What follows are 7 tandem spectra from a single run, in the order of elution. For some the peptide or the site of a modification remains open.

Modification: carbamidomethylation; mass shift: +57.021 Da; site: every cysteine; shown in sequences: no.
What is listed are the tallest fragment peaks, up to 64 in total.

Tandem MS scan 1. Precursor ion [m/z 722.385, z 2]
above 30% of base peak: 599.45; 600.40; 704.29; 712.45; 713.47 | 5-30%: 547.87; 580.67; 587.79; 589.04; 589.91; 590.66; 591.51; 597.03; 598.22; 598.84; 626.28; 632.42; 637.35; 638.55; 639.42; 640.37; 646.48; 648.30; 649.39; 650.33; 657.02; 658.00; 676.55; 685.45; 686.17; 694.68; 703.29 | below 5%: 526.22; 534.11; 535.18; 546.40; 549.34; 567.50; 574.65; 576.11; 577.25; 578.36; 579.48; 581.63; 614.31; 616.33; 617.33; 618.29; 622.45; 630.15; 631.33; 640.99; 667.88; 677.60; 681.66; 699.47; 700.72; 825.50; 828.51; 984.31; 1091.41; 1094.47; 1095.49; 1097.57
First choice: K(+6.02)DLIYTCR(+6.02)DNK(+6.02) (very low)
Marked peaks:
mz,ion
622.45,b5-NH3
639.42,b5
704.29,y5

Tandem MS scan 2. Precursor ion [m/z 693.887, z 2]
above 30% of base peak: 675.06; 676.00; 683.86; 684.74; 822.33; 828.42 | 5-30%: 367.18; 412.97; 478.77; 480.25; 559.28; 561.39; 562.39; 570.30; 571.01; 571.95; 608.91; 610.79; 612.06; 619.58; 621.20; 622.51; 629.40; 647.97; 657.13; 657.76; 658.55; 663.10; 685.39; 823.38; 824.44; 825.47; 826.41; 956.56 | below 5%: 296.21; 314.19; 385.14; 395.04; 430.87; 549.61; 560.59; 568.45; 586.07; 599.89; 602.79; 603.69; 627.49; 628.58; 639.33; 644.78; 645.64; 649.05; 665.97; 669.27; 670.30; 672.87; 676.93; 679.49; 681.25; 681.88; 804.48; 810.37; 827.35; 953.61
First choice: not identified

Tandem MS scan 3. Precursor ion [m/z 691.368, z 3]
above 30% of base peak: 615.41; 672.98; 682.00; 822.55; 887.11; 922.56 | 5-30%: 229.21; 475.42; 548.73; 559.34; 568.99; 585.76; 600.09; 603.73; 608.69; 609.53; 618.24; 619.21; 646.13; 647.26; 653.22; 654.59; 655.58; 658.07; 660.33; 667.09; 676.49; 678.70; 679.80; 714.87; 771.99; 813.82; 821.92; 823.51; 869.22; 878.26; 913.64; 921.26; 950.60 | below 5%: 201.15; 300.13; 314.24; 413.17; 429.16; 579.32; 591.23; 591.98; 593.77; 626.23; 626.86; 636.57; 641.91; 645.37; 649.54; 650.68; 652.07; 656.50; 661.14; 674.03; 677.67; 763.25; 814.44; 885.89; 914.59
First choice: DLAETNNQHQQALK(+6.02)PQPK(+6.02) (high)
Chemical formula: C75[13C]12H142N28O30; Cleavages seen: 10 of 17; Protein: Golgi membrane protein 1 (Golm1, Q91XA2); Protein's organism: Mus musculus; Stretches of unproven order: Q8-L13, P15-Q16, P17-K18
Marked peaks:
mz,ion
201.15,a2
229.21,b2
300.13,b3
429.16,b4
475.42,y4
548.73,y14+++
608.69,b16+++
609.53,y5
615.41,y16+++
653.22,y17+++
658.07,y11++
714.87,y12++
771.99,y13++
822.55,y14++
887.11,y15++
913.64,y16-H2O++
922.56,y16++

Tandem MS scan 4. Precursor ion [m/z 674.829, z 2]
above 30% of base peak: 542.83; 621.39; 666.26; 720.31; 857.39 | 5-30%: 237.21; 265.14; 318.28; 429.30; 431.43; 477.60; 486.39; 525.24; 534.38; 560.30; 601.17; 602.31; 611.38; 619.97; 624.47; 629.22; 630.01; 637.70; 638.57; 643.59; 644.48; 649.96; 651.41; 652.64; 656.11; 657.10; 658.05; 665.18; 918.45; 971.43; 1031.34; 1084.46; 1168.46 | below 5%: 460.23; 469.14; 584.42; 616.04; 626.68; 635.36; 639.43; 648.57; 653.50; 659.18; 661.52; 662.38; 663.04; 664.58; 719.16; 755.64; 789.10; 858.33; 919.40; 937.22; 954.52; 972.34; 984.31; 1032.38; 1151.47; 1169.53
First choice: TYLNHCELHR(+6.02) (high)
Chemical formula: C51[13C]6H87N19O17S; Cleavages seen: 8 of 9; Protein: Follistatin-related protein 1 (Fstl1, Q62356); Protein's organism: Mus musculus; Stretches of unproven order: T1-Y2
Marked peaks:
mz,ion
237.21,a2
265.14,b2
318.28,y2
429.30,y6++
431.43,y3
486.39,y7++
542.83,y8++
560.30,y4
611.38,b5-H2O
629.22,b5
666.26,precursor-H2O++
720.31,y5
857.39,y6
858.33,y6 iso1
918.45,b7
919.40,b7 iso1
971.43,y7
972.34,y7 iso1
1031.34,b8
1032.38,b8 iso1
1084.46,y8
1151.47,b9-NH3
1168.46,b9
1169.53,b9 iso1

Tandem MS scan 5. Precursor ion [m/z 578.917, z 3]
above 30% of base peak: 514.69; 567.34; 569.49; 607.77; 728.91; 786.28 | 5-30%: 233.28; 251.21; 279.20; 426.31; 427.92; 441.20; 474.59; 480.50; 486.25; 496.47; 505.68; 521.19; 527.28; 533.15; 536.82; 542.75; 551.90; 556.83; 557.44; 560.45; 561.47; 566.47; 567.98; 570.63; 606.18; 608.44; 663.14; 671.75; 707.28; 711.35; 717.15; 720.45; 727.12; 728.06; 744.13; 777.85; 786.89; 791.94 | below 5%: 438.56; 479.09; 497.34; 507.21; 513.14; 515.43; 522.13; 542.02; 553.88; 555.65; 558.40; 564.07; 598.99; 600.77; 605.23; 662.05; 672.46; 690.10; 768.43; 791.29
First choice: YDNQWFHGCTSTGR(+6.02) (high)
Chemical formula: C68[13C]6H101N23O24S; Cleavages seen: 8 of 13; Protein: C-type mannose receptor 2 (Mrc2, Q64449); Protein's organism: Mus musculus; Stretches of unproven order: H7-C9, S11-R14
Marked peaks:
mz,ion
279.20,b2
426.31,y4
427.92,b6++
441.20,y8++
514.69,y9++
521.19,b4
527.28,y5
607.77,y10++
671.75,y11++
707.28,b5
728.91,y12++
786.28,y13++

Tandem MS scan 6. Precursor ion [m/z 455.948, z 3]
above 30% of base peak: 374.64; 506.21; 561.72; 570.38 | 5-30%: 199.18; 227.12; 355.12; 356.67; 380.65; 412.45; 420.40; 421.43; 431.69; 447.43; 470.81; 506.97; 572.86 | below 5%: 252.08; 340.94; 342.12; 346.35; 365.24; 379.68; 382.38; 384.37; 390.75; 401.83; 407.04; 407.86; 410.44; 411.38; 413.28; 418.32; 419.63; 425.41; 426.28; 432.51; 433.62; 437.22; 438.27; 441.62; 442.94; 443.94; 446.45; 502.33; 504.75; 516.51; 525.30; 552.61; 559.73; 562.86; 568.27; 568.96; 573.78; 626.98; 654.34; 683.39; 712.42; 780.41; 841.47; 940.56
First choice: LLQAVEPIHLAR(+6.02) (high)
Chemical formula: C56[13C]6H106N18O16; Cleavages seen: 6 of 11; Protein: 26S proteasome non-ATPase regulatory subunit 5 (Psmd5, Q8BJY1); Protein's organism: Mus musculus; Stretches of unproven order: P7-R12
Marked peaks:
mz,ion
199.18,a2
227.12,b2
355.12,b3
356.67,y6++
374.64,y10-H2O+++
380.65,y10+++
412.45,y7-H2O++ or y11-H2O+++
418.32,y11+++
426.28,b4
470.81,y8++
506.21,y9++
525.30,b5
570.38,y10++
626.98,y11++
712.42,y6

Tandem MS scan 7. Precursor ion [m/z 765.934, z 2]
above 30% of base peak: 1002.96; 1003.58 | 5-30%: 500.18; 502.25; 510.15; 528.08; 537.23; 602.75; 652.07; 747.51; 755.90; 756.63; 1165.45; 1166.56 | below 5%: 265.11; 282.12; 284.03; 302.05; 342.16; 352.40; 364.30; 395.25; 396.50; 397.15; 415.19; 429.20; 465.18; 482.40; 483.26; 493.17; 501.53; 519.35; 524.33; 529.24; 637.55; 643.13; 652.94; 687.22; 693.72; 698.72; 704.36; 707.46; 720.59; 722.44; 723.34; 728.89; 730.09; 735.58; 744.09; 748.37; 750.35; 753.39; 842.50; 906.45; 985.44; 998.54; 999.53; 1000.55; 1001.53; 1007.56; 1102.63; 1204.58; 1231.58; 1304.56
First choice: LLDSVPPTAISHFK(+6.02) (high)
Chemical formula: C65[13C]6H113N17O20; Cleavages seen: 5 of 13; Protein: Nucleolar RNA helicase 2 (Ddx21, Q9JIK5); Protein's organism: Mus musculus; Stretches of unproven order: L1-D3, S4-V5, T8-I10, S11-K14
Marked peaks:
mz,ion
342.16,b3
500.18,a5
502.25,y9++
510.15,b5-H2O
524.33,y4
528.08,b5
529.24,b5 iso1
722.44,b7
756.63,precursor-H2O++
906.45,y8
985.44,y9-H2O
1003.58,y9

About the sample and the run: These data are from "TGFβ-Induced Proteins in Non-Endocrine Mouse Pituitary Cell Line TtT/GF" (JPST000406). The sample under study is from Mus musculus. Conditions of this sample: strain: TtT/GF; material: cultured cells; silac mix: vehicle (light) and SB431542 TGFβ receptor I inhibitor (heavy); fraction: fraction 15. The proteins underwent trypsin digestion. Source instrument: LTQ Orbitrap. Fragment masses are of low resolution, good to about 0.5 m/z.